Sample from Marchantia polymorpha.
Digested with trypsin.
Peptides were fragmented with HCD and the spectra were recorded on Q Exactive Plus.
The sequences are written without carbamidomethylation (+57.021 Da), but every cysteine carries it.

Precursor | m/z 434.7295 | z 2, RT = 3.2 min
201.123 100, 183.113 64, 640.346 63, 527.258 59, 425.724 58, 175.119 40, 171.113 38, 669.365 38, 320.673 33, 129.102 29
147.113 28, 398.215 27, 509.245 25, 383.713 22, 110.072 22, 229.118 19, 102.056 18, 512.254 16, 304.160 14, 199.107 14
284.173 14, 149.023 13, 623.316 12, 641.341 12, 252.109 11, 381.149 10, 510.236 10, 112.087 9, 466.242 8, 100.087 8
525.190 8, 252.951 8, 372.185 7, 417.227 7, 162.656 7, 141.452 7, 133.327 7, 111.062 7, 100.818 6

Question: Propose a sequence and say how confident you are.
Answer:
- EVIENHK - 99%

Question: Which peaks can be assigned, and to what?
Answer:
102.056 a1
110.072 imm(H)
129.102 y1-H2O
147.113 y1
201.123 a2
229.118 b2
252.109 internal NH
284.173 y2
320.673 y5++
381.149 internal ENH
398.215 y3
425.724 prec-H2O++
509.245 y4-H2O
510.236 y4-NH3
527.258 y4
623.316 y5-NH3
640.346 y5

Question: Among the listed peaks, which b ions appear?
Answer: b2.